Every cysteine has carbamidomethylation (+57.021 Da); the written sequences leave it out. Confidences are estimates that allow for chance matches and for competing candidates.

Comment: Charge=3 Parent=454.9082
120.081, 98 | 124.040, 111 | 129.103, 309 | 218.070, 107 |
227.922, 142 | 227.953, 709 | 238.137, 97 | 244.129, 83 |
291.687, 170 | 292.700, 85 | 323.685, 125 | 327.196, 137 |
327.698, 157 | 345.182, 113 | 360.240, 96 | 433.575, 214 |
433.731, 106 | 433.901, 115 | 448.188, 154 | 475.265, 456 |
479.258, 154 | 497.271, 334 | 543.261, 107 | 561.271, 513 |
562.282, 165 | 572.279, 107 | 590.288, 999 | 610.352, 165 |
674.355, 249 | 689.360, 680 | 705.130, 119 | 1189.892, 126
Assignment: GM(ox)DKLIVDDRGK (0.99)
Formula: C56H99N17O20S | Explained intensity: 62% | Backbone bonds with an ion: 6 of 11
Annotation: y1-18 at 129.103; y4(2+) at 238.137; internal DK at 244.129; y6(2+) at 345.182; y3 at 360.240; prec-64(3+) at 433.575; b4 at 448.188; y4 at 475.265; b5-64 at 497.271; b5-18 at 543.261; b5 at 561.271; y5-18 at 572.279; y5 at 590.288; b6 at 674.355; y6 at 689.360

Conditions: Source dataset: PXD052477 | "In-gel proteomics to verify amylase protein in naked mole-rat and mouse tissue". Species in the dataset: Mus musculus and Heterocephalus glaber. Experimental condition: extract: in-gel tryptic digest. Enzyme: trypsin. Fragmentation: HCD; instrument: Orbitrap Exploris 480.